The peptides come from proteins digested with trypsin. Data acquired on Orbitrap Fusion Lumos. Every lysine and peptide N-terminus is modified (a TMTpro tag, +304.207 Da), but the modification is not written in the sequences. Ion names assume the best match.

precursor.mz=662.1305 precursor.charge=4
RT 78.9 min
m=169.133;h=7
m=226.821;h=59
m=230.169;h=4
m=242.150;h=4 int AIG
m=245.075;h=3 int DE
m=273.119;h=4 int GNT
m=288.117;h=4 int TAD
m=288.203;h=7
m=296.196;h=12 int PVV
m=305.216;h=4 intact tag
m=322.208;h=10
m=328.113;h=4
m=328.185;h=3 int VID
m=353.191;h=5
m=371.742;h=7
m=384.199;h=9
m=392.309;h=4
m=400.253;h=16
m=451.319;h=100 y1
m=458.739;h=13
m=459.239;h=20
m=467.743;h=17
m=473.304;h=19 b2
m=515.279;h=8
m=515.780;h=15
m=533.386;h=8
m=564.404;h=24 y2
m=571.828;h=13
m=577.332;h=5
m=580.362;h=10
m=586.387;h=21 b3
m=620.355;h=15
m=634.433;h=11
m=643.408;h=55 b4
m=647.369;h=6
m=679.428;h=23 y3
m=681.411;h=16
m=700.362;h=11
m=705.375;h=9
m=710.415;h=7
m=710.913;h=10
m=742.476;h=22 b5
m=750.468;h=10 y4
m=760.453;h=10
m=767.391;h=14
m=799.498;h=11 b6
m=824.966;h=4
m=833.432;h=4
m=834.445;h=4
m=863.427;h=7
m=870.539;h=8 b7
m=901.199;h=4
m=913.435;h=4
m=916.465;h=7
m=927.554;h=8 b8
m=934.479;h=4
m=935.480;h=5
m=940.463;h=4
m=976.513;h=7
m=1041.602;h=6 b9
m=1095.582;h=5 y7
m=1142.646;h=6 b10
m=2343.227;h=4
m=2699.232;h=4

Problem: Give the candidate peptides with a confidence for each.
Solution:
1) PAIGVGAGNTPVVIDETADIK (very high)

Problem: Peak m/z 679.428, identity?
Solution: At m/z 679.428 the ion is y3, which denotes the last 3 residues (DIK), charge 1+.

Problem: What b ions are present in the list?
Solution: b2, b3, b4, b5, b6, b7, b8, b9 and b10.

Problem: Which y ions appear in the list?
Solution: y1, y2, y3, y4 and y7.